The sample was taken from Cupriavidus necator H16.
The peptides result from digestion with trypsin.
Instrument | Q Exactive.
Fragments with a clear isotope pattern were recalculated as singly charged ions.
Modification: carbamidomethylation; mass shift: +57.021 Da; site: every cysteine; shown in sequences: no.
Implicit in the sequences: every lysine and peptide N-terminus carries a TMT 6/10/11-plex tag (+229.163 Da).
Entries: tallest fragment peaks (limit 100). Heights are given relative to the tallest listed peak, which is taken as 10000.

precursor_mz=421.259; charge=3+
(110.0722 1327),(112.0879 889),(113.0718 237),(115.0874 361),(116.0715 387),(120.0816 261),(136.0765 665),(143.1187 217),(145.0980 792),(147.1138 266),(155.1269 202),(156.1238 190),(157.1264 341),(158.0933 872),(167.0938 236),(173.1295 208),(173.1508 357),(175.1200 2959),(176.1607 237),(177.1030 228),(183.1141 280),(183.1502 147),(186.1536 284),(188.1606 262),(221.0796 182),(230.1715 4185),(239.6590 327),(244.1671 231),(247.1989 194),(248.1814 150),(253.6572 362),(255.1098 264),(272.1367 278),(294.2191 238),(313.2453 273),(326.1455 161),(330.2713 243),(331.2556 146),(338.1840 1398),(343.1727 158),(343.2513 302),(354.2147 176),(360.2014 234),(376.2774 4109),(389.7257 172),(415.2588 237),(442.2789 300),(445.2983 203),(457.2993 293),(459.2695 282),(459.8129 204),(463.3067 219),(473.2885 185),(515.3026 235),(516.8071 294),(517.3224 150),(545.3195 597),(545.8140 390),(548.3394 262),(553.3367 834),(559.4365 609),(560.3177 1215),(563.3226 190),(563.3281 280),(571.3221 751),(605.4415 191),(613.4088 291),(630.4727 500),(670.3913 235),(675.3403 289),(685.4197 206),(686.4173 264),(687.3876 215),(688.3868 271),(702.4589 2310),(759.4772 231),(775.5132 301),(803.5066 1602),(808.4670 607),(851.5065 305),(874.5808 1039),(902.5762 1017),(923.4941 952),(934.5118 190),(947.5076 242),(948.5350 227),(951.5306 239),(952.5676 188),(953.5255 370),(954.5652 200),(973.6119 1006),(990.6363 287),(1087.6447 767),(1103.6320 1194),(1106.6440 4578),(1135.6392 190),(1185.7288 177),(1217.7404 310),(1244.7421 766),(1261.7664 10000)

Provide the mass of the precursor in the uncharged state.
That works out to 1260.755 Da: (m/z − 1.00728) × 3.

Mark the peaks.
Imm-R-NH3 112.0879, y1-NH3 158.0933, y1 175.1200, cleaved tag 230.1715, y2-NH3 272.1367, b1++ 294.2191, y3-NH3 343.1727, y3 360.2014, precursor-H2O+++ 415.2588, y4 459.2695, a1 559.4365, y5 560.3177, y6 675.3403, b2 702.4589, a3 775.5132, b3 803.5066, a4 874.5808, b4 902.5762, b5 973.6119, precursor 1261.7664

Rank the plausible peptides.
KDTVANR (99%)

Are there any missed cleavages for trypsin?
1 skipped, after K1.

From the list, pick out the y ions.
y1, y3, y4, y5 and y6.

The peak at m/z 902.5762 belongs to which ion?
The annotation at m/z 902.5762 is b4, which stands for the first 4 residues (KDTV), charge 1+.